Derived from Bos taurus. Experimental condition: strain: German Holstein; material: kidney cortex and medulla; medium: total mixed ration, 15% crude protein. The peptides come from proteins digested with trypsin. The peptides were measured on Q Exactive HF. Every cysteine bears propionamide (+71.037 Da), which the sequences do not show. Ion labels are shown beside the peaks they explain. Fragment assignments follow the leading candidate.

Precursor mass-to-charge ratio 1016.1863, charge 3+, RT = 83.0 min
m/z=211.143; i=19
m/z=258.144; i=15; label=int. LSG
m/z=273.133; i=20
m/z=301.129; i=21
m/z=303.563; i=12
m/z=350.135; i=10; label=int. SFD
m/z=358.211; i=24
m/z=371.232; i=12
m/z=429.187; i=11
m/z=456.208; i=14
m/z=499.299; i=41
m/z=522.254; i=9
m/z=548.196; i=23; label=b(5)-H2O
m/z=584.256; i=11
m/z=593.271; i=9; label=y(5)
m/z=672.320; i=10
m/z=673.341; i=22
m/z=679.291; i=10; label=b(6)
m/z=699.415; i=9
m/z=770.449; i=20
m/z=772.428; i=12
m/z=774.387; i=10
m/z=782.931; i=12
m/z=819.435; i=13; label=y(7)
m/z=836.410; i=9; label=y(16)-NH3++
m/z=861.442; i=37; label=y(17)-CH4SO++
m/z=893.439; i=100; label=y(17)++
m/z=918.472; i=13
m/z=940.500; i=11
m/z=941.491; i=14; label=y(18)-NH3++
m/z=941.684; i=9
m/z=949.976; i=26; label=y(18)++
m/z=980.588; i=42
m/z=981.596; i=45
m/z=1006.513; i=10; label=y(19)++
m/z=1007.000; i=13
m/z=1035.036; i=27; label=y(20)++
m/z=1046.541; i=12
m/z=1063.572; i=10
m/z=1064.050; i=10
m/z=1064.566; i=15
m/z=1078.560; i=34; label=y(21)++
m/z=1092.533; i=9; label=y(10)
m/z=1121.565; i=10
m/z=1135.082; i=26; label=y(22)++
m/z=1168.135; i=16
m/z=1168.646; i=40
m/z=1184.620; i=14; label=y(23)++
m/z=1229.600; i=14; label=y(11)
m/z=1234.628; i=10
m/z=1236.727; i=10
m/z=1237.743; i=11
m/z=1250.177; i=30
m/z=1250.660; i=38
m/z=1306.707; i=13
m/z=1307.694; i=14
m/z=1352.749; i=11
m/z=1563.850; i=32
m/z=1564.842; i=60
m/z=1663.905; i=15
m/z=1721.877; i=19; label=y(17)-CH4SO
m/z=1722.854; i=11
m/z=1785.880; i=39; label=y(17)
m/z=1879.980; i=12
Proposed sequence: ESSFDIVLSGIIPGSTTLHSADILAEM[+15.9949]AR (prob. 90%)
Modified residues: oxidation on M27
Formula: C132H216N34O46S
Calculated monoisotopic mass: 3045.5329 Da
Error: +1.4 ppm
Intensity explained: 36%
Backbone bonds with an ion: 11 of 28
Species: Bos taurus
Order not shown by the fragments: E1-I6, P13-L18, S20-D22, A25-R29